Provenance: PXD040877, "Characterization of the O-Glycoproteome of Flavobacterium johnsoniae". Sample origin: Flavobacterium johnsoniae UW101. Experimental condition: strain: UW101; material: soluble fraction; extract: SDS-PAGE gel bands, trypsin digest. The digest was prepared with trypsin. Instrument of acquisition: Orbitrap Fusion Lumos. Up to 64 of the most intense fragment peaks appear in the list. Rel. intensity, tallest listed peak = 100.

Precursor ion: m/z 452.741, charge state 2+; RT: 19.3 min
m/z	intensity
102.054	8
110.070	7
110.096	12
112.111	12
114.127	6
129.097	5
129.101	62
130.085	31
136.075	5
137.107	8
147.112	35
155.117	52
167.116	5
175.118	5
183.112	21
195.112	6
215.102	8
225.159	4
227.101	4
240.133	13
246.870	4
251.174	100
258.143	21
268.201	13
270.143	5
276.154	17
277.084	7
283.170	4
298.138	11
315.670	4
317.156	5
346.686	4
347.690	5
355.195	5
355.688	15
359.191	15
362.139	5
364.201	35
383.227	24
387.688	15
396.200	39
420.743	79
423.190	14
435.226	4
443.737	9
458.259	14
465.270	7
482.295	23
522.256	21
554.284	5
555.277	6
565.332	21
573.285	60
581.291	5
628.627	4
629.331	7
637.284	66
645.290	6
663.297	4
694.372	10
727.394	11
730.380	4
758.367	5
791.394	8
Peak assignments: -
Putative IDs: unassigned
Neutral mass: 903.467 Da